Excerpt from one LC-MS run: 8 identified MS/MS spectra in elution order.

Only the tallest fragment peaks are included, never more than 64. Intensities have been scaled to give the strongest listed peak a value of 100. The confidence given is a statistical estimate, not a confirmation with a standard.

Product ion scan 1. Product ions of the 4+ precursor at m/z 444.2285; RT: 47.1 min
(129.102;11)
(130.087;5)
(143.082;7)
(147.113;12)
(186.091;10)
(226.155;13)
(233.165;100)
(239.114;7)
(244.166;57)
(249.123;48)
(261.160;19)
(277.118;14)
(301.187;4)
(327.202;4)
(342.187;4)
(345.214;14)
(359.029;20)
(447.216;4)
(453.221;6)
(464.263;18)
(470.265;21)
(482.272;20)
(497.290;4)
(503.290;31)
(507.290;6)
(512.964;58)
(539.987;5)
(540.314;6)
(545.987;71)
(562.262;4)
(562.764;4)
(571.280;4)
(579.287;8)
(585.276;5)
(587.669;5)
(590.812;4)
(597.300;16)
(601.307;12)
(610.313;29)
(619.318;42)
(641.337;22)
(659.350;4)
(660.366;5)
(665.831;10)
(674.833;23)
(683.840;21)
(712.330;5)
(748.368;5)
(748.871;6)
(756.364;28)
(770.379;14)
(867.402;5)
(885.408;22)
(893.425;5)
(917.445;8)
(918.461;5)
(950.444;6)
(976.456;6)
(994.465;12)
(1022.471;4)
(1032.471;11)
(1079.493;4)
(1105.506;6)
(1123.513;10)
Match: FLFEGQRIADN(deam)HTPK
Probability correct: 0.99
PTMs: deamidation on N11
Error: +0.2 ppm
Bonds covered: 10 of 14
Source protein: Small ubiquitin-related modifier 1 (SUMO1, P63165)
Residues: 64-78
Order not fixed by the main ion series: F1-L2, Q6-A9
Matched peaks: [(129.102, "y1-H2O"), (130.087, "y1-NH3"), (147.113, "y1"), (226.155, "y2-H2O"), (233.165, "a2"), (239.114, "internal-HT"), (244.166, "y2"), (249.123, "internal-FE-CO"), (261.160, "b2"), (277.118, "internal-FE"), (327.202, "y3-H2O"), (342.187, "internal-GQR"), (345.214, "y3"), (464.263, "y4-H2O"), (482.272, "y4"), (579.287, "y5-H2O"), (590.812, "y10²⁺"), (597.300, "y5"), (610.313, "y11-H2O²⁺"), (619.318, "y11²⁺"), (674.833, "y12-H2O²⁺"), (683.840, "y12²⁺"), (712.330, "y6"), (748.368, "y13-H2O²⁺"), (748.871, "y13-H2O²⁺ iso1")]

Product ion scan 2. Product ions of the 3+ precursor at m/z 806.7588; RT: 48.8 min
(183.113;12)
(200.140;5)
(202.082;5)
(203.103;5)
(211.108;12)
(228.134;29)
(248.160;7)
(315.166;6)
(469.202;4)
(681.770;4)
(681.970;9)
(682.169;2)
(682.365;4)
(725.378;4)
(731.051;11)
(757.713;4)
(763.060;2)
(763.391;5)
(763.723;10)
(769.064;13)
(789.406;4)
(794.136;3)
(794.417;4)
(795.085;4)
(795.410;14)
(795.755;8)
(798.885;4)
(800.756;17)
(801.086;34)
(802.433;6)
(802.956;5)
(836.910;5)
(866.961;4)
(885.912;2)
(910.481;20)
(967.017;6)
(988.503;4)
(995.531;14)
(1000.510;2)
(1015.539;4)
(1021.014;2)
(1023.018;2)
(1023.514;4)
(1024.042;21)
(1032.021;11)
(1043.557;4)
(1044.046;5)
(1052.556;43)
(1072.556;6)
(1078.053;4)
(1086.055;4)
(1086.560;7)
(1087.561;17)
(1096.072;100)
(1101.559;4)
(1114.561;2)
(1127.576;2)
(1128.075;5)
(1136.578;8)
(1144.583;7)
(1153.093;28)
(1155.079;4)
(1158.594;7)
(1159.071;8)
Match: LNSGGGLSEELGSARRSGEVTLTK
Probability correct: 0.90
PTMs: none
Error: +1.5 ppm
Bonds covered: 10 of 23
Source protein: Histone-lysine N-methyltransferase EHMT2 (EHMT2, Q96KQ7)
Residues: 230-253
Order not fixed by the main ion series: E9-L22
Matched peaks: [(200.140, "a2"), (202.082, "internal-NS"), (211.108, "b2-NH3"), (228.134, "b2"), (248.160, "y2"), (315.166, "b3"), (469.202, "b6-NH3"), (731.051, "y22³⁺"), (769.064, "y23³⁺"), (800.756, "precursor-H2O³⁺"), (801.086, "precursor-NH3³⁺"), (866.961, "y16²⁺"), (910.481, "y17²⁺"), (967.017, "y18²⁺"), (995.531, "y19²⁺"), (1024.042, "y20²⁺"), (1044.046, "y21-NH3²⁺"), (1052.556, "y21²⁺"), (1086.055, "b22²⁺"), (1086.560, "b22²⁺ iso1"), (1087.561, "y22-NH3²⁺"), (1096.072, "y22²⁺"), (1127.576, "b23-H2O²⁺"), (1128.075, "b23-NH3²⁺"), (1136.578, "b23²⁺"), (1144.583, "y23-NH3²⁺"), (1153.093, "y23²⁺")]

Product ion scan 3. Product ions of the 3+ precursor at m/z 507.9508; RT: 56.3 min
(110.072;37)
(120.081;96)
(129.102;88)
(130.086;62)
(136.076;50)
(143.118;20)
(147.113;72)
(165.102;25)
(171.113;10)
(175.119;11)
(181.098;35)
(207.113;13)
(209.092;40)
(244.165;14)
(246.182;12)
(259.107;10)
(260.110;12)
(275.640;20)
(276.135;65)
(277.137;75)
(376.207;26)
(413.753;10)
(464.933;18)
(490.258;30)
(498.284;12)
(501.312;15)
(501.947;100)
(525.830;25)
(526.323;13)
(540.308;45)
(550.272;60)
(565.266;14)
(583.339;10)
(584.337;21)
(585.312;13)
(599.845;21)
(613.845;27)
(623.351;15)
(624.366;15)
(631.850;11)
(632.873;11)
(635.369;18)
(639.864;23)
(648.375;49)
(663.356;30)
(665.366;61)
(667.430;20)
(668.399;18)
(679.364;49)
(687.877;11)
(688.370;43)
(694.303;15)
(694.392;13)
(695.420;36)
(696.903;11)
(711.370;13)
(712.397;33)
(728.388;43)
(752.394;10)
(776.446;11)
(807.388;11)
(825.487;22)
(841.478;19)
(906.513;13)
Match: EPGQRLLFRFMK
Probability correct: 0.90
PTMs: none
Error: +1.3 ppm
Bonds covered: 5 of 11
Source protein: Transcription factor ETV6 (ETV6, P41212)
Residues: 410-421
Order not fixed by the main ion series: G3-L6, F8-M11
Matched peaks: [(120.081, "immonium F"), (129.102, "y1-H2O"), (130.086, "y1-NH3"), (147.113, "y1"), (209.092, "b2-H2O"), (275.640, "b5-H2O²⁺"), (276.135, "b5-NH3²⁺"), (501.947, "precursor-H2O³⁺"), (540.308, "b9-H2O²⁺"), (550.272, "b5-H2O"), (613.845, "b10-H2O²⁺"), (639.864, "y10-NH3²⁺"), (648.375, "y10²⁺"), (663.356, "b6-H2O"), (679.364, "b11-H2O²⁺"), (688.370, "b11²⁺"), (696.903, "y11²⁺"), (711.370, "y5-NH3"), (728.388, "y5"), (776.446, "b7-H2O"), (841.478, "y6")]

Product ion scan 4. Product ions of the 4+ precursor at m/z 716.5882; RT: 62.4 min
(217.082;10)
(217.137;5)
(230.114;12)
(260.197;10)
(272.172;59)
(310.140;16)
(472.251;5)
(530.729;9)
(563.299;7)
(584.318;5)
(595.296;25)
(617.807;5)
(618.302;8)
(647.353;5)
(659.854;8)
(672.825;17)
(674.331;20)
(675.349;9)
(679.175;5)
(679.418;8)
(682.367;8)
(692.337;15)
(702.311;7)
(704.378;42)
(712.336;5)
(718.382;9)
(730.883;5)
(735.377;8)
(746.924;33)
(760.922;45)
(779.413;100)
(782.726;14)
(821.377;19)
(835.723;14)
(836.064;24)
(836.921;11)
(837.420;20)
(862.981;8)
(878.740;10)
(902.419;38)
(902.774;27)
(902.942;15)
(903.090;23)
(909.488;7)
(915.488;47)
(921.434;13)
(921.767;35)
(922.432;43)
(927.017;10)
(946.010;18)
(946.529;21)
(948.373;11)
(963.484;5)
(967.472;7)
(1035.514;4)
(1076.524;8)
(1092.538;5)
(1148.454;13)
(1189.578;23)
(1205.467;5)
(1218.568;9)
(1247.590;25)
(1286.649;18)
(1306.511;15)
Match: TGAEC(cam)GRQAEMDPILWYRQEAEPR
Probability correct: 0.99
PTMs: carbamidomethylation on C5
Error: +2.1 ppm
Bonds covered: 13 of 23
Source protein: Zinc finger protein 609 (ZNF609, O15014)
Residues: 1116-1139
Order not fixed by the main ion series: C5-E10, W16-R18, Q19-E20, A21-E22, P23-R24
Matched peaks: [(230.114, "b3"), (272.172, "y2"), (472.251, "y4"), (530.729, "b10²⁺"), (617.807, "y9²⁺"), (674.331, "y10²⁺"), (712.336, "b18³⁺"), (730.883, "y11²⁺"), (779.413, "y12²⁺"), (835.723, "y20³⁺"), (836.064, "y20³⁺ iso1"), (836.921, "y13²⁺"), (837.420, "y13²⁺ iso1"), (878.740, "y21³⁺"), (902.419, "y22³⁺"), (921.434, "y23³⁺"), (921.767, "y23³⁺ iso1"), (1306.511, "b12")]

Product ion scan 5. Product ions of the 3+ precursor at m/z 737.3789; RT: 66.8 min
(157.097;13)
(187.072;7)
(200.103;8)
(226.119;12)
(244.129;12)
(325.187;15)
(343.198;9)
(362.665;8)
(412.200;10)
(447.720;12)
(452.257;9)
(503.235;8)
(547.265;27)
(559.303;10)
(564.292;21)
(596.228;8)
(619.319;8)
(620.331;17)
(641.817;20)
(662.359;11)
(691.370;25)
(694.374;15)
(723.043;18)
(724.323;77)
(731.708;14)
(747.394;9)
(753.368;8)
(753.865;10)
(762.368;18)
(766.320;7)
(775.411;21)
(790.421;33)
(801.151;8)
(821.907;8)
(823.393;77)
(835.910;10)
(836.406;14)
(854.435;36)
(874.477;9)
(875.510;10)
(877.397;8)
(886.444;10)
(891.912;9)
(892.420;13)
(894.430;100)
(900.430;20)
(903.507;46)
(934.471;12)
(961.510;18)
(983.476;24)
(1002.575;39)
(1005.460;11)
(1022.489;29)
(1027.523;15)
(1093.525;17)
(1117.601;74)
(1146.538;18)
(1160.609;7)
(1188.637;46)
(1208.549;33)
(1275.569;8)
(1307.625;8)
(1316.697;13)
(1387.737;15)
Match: (carb)-LSVYRQIVDAQAVC(cam)TRC(cam)K
Probability correct: 0.99
PTMs: carbamylation on the N-terminus, carbamidomethylation on C14 and carbamidomethylation on C17
Error: +2.4 ppm
Bonds covered: 13 of 17
Source protein: Protein PML (PML, P29590)
Residues: 116-133
Order not fixed by the main ion series: Y4-R5, T15-K18
Matched peaks: [(157.097, "b1"), (187.072, "internal-DA"), (200.103, "internal-AQ"), (226.119, "b2-H2O"), (244.129, "b2"), (325.187, "b3-H2O"), (343.198, "b3"), (362.665, "y5²⁺"), (412.200, "y6²⁺"), (447.720, "y7²⁺"), (452.257, "b7²⁺"), (503.235, "y8-NH3²⁺"), (547.265, "y9²⁺"), (559.303, "b9²⁺"), (564.292, "y4"), (662.359, "b5"), (694.374, "b12²⁺"), (724.323, "y5"), (731.708, "precursor-NH3³⁺"), (790.421, "b6"), (823.393, "y6"), (875.510, "a7"), (877.397, "y7-NH3"), (894.430, "y7"), (903.507, "b7"), (934.471, "y15²⁺"), (1002.575, "b8"), (1005.460, "y8-NH3"), (1022.489, "y8"), (1027.523, "y17²⁺"), (1093.525, "y9"), (1117.601, "b9"), (1188.637, "b10"), (1208.549, "y10"), (1307.625, "y11"), (1316.697, "b11"), (1387.737, "b12")]

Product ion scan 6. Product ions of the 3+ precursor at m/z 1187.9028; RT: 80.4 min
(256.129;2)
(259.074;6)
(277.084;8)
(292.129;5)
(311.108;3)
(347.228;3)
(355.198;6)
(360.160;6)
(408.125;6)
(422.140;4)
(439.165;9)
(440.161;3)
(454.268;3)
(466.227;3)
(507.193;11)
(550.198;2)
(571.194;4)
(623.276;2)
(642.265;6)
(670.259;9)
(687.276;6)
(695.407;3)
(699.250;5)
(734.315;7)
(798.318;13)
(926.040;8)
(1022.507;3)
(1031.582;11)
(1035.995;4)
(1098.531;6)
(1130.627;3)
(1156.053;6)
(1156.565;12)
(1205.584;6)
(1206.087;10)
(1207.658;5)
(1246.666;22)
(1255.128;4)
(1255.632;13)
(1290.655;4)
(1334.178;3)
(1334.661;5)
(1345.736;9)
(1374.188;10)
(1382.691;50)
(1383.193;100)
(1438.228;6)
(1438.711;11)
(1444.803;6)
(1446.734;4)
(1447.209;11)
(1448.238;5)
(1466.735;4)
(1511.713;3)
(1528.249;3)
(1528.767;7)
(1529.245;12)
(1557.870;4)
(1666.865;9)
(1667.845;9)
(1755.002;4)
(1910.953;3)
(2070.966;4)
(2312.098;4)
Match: VMEM(ox)YQPSAVVLQC(cam)GADSLSGDRLGC(cam)FNLTVK
Probability correct: 0.85
Other possibilities: other (prob. 0.15)
PTMs: oxidation on M4, carbamidomethylation on C14 and carbamidomethylation on C26
Error: +2.6 ppm
Bonds covered: 13 of 31
Source protein: Histone deacetylase 2 (HDAC2, Q92769)
Residues: 249-280
Order not fixed by the main ion series: V1-E3, L12-D17, S18-L19, S20-D22, R23-L29, T30-K32
Matched peaks: [(256.129, "internal-PSA"), (347.228, "y3"), (355.198, "internal-PSAV"), (360.160, "b3"), (408.125, "internal-MEM(ox)"), (439.165, "internal-M(ox)YQ"), (454.268, "internal-PSAVV"), (507.193, "b4"), (642.265, "a5"), (670.259, "b5"), (734.315, "b6-CH4SO"), (798.318, "b6"), (1156.053, "y21²⁺"), (1205.584, "y22²⁺"), (1206.087, "y22²⁺ iso1"), (1207.658, "y10"), (1255.128, "y23²⁺"), (1290.655, "y24²⁺"), (1334.178, "y25²⁺"), (1374.188, "y26-NH3²⁺"), (1382.691, "y26²⁺"), (1383.193, "y26²⁺ iso1"), (1438.228, "y27-NH3²⁺"), (1446.734, "y27²⁺"), (1466.735, "y13"), (1528.249, "y28²⁺"), (1666.865, "y15")]

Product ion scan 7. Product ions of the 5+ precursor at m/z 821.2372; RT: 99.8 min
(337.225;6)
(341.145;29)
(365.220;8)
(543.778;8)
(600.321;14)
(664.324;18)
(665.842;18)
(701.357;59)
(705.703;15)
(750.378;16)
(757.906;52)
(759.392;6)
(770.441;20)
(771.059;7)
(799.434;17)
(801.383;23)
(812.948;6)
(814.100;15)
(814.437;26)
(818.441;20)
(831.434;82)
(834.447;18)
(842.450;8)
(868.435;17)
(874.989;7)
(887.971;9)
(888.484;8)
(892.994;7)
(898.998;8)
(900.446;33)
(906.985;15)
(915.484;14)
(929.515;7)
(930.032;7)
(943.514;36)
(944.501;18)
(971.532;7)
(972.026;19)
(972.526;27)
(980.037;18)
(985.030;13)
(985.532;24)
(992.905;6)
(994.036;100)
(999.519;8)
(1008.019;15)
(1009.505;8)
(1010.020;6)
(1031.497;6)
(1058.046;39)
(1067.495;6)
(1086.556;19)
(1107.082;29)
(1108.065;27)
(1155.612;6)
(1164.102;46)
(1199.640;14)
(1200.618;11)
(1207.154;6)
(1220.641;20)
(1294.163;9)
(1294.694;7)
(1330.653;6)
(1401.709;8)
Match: TTQEAERILLRTQTPFTPENLFLAMLSVVHC(cam)NSRK at M+1
Probability correct: 0.90
PTMs: carbamidomethylation on C31
Bonds covered: 15 of 34
Source protein: Periphilin-1 (PPHLN1, Q8NEY8)
Residues: 416-450
Order not fixed by the main ion series: T1-F16, C31-K35
Matched peaks: [(341.145, "internal-PEN"), (543.778, "y9²⁺"), (600.321, "y10²⁺"), (664.324, "y5"), (665.842, "y11²⁺"), (701.357, "y12²⁺"), (705.703, "y18³⁺"), (757.906, "y13²⁺"), (801.383, "y6"), (812.948, "b14-NH3²⁺"), (814.100, "b21³⁺"), (814.437, "b21³⁺ iso1"), (831.434, "y14²⁺"), (887.971, "y15²⁺"), (900.446, "y7"), (943.514, "b16²⁺"), (985.030, "b17-H2O²⁺"), (985.532, "b17-NH3²⁺"), (994.036, "b17²⁺"), (999.519, "y8"), (1009.505, "y17²⁺"), (1058.046, "y18²⁺"), (1086.556, "y9"), (1107.082, "b19²⁺"), (1164.102, "b20²⁺"), (1199.640, "y10"), (1220.641, "b21²⁺"), (1294.163, "b22²⁺"), (1294.694, "b11-NH3"), (1330.653, "y11"), (1401.709, "y12")]

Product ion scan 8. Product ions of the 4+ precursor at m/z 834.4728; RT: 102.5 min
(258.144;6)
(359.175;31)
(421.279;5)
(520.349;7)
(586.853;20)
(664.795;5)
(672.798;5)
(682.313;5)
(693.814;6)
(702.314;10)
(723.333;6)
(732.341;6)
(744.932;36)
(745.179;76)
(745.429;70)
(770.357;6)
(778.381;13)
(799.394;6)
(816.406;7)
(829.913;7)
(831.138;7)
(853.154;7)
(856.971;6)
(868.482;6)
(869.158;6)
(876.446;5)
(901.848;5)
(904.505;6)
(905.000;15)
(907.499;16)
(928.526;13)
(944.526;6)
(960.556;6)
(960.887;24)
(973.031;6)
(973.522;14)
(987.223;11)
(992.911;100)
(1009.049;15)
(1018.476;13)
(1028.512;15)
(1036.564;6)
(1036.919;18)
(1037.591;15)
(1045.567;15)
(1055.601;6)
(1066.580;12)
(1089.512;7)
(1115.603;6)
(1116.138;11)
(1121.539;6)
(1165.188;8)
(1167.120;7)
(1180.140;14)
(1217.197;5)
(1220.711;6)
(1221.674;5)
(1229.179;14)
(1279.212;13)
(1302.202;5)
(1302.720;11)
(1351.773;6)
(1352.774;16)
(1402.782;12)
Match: NLMPPLLVVQTLAHNSTATLSVIRDYLVQK
Probability correct: 0.90
PTMs: none
Error: +4.1 ppm
Bonds covered: 8 of 29
Source protein: Vacuolar protein sorting-associated protein 11 homolog (VPS11, Q9H270)
Residues: 749-778
Order not fixed by the main ion series: N1-L2, P5-V8, V9-Q10, T11-A13, N15-L20, S21-K30
Matched peaks: [(258.144, "y2-NH3"), (359.175, "b3"), (421.279, "internal-PPLL"), (520.349, "internal-PPLLV"), (744.932, "y13-NH3²⁺"), (904.505, "y16²⁺"), (960.556, "y26³⁺"), (973.031, "y17²⁺"), (992.911, "y27³⁺"), (1036.564, "y28³⁺"), (1115.603, "y20²⁺"), (1220.711, "y10"), (1229.179, "y22²⁺")]

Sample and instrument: The sample was obtained from Homo sapiens. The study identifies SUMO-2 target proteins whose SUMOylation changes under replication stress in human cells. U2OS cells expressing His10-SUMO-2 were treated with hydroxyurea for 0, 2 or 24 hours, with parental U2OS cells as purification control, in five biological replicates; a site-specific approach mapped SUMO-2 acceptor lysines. Conditions of this sample: strain: U2OS; treatment: untreated; time: 0 h; extract: His10-SUMO-2 conjugate purification (denaturing). Enzyme: trypsin. Fragmentation mode: HCD.